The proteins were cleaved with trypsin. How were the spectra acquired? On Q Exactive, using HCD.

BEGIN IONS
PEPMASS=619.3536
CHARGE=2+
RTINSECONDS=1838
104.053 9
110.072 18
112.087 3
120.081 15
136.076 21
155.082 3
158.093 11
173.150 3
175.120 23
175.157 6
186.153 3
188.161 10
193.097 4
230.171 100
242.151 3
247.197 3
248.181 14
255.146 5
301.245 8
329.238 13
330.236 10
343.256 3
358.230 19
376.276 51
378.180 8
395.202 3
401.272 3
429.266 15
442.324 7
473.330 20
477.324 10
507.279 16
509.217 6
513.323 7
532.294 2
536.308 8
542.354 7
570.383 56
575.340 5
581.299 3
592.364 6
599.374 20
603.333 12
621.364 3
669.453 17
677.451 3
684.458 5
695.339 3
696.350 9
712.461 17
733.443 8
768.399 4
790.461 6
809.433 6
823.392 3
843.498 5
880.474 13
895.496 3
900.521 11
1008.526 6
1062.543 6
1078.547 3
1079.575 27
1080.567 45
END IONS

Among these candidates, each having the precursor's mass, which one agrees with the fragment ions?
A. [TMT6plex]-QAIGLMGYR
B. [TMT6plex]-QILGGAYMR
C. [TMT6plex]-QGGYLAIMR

Answer: A

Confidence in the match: almost certain, 99%
Interpreted peaks: 230.17 = cleaved tag, 175.12 = y1, 136.08 = imm. Y, 599.37 = b4, 358.23 = b1, 712.46 = b5, 429.27 = b2, 880.47 = y8, 158.09 = y1-NH3, 900.52 = b7, 330.24 = a1, 104.05 = imm. M, 696.35 = y6, 378.18 = y3-NH3, 542.35 = b3, 809.43 = y7, 509.22 = y4-NH3, 684.46 = a5, 843.50 = b6, 242.15 = AIG internal, 112.09 = imm. R-NH3, 401.27 = a2, 395.20 = y3